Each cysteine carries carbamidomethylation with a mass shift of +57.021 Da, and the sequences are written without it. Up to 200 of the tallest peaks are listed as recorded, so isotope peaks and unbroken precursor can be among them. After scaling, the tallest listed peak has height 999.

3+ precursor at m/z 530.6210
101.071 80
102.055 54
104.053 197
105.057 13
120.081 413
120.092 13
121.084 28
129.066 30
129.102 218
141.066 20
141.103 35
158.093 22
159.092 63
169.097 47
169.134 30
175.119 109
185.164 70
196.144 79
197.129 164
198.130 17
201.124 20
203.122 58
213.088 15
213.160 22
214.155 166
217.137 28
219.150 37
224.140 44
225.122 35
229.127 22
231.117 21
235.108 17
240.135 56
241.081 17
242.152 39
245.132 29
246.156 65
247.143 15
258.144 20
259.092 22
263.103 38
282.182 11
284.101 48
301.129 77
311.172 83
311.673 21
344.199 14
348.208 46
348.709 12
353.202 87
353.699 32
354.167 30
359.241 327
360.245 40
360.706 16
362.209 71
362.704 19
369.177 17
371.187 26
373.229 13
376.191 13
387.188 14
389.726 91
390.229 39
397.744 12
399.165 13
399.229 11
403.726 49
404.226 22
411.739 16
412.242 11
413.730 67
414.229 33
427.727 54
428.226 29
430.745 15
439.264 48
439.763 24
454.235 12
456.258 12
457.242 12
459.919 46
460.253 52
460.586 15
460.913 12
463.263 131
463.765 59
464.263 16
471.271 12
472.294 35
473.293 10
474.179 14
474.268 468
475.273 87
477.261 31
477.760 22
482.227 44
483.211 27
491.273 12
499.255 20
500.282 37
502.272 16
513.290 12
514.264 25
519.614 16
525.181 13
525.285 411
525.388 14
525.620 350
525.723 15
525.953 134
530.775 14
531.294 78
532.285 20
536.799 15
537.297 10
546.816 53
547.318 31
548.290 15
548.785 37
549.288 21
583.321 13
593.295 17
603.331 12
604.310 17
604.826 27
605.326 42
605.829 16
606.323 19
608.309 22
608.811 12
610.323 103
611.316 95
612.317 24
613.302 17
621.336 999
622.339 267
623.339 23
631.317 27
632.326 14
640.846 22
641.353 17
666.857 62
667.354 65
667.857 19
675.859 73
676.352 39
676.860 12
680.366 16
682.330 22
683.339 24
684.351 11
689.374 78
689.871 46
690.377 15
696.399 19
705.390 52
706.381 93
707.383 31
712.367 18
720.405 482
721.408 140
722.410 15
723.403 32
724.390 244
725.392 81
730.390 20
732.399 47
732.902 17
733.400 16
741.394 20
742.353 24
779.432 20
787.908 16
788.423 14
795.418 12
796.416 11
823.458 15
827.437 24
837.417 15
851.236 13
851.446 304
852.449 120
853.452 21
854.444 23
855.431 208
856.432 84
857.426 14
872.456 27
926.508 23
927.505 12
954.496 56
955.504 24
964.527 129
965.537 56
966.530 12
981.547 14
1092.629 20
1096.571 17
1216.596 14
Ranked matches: {"QLEE[Dehydrated]KLM[Oxidation]VFDLAR": 0.35}
Fragment matches: 101.071 -> a1 | 102.055 -> Imm-E | 104.053 -> Imm-M | 105.057 -> Imm-M iso1 | 120.081 -> Imm-F | 121.084 -> Imm-F iso1 | 158.093 -> y1-NH3 | 175.119 -> y1 | 213.088 -> internal-EE[Dehydrated]-CO | 214.155 -> a2 | 219.150 -> internal-VF-CO | 224.140 -> b2-H2O | 225.122 -> b2-NH3 | 229.127 -> y2-NH3 | 235.108 -> internal-FD-CO | 240.135 -> internal-E[Dehydrated]K | 241.081 -> internal-EE[Dehydrated] | 242.152 -> b2 | 246.156 -> y2 | 247.143 -> internal-VF | 263.103 -> internal-FD | 311.172 -> y5++ | 311.673 -> y5++ iso1 | 353.202 -> b6-H2O++ | 354.167 -> b3-NH3 | 359.241 -> y3 | 360.245 -> y3 iso1 | 360.706 -> y6++ | 362.209 -> b6++ | 369.177 -> internal-EE[Dehydrated]K | 456.258 -> y4-H2O | 457.242 -> y4-NH3 | 474.268 -> y4 | 475.273 -> y4 iso1 | 482.227 -> b4 | 593.295 -> b5-NH3 | 603.331 -> y5-H2O | 604.310 -> y5-NH3 | 610.323 -> b5 | 621.336 -> y5 | 622.339 -> y5 iso1 | 623.339 -> y5 iso2 | 705.390 -> b6-H2O | 706.381 -> b6-NH3 | 707.383 -> b6-NH3 iso1 | 720.405 -> y6 | 721.408 -> y6 iso1 | 722.410 -> y6 iso2 | 723.403 -> b6 | 795.418 -> precursor++

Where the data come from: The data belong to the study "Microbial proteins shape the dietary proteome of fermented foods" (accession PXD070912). Digestion of the proteins employed trypsin. Mass spectrometer: Orbitrap Exploris 480. Fragmentation method: HCD.